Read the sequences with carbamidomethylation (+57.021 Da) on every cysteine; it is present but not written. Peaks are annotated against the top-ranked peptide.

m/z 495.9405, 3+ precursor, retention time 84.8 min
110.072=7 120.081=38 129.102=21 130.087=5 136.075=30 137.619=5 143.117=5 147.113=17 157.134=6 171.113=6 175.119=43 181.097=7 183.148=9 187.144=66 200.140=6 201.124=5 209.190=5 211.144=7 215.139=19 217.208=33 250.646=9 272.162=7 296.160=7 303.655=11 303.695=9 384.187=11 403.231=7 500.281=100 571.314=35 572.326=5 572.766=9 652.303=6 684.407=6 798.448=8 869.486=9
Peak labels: Imm-F (120.081) | int IG-CO (143.117) | int IG (171.113) | y1 (175.119) | int PL-CO (183.148) | a2 (187.144) | int PL (211.144) | b2 (215.139) | y4²⁺ (250.646) | b3 (272.162) | int PTAN (384.187) | y3 (403.231) | y4 (500.281) | y5 (571.314) | y6 (684.407) | y7 (798.448) | y8 (869.486)
ID: TIGFPTANLAPLDR
How sure: high
Lower-ranked matches: none close
PTMs: none
Chemical formula: C67H108N18O20
Theoretical neutral mass: 1484.7987 Da
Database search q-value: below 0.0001
Protein: Riboflavin biosynthesis protein (IGS65_002560, A0AAX1K3T6)
Location: 201-214
Neutral mass: 1484.800 Da

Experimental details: This one is from Streptococcus mutans serotype C. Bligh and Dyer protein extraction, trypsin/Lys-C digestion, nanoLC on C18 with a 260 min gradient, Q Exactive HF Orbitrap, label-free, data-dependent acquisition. Sample conditions: material: cytoplasmic membrane; medium: Terleckyj defined medium; genotype: wild type. Enzyme used for proteolysis: trypsin. Analysis was carried out on Q Exactive HF.